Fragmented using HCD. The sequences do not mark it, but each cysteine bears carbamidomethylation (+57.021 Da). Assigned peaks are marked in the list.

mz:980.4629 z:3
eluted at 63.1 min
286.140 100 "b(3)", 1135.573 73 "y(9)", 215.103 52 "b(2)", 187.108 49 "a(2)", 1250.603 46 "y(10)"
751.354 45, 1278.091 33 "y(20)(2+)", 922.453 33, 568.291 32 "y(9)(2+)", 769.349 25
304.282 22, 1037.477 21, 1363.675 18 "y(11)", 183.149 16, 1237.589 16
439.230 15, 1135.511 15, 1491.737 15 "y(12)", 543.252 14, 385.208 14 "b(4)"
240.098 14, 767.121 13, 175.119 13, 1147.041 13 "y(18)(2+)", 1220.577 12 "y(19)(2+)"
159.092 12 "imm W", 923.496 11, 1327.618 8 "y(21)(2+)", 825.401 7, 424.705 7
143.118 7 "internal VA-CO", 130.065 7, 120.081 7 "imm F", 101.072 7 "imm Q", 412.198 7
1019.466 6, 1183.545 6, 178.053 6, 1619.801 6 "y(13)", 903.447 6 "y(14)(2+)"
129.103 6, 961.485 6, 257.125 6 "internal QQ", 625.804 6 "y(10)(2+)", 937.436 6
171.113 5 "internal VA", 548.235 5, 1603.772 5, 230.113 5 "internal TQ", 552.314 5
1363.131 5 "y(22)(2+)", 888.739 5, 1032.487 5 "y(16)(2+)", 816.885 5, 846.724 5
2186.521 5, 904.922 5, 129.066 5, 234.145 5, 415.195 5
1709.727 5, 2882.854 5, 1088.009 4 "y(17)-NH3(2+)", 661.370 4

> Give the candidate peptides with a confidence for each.
DVAVDFTQEEWQQLDPSQRTLYRD, 0.99

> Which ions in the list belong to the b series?
b2, b3 and b4.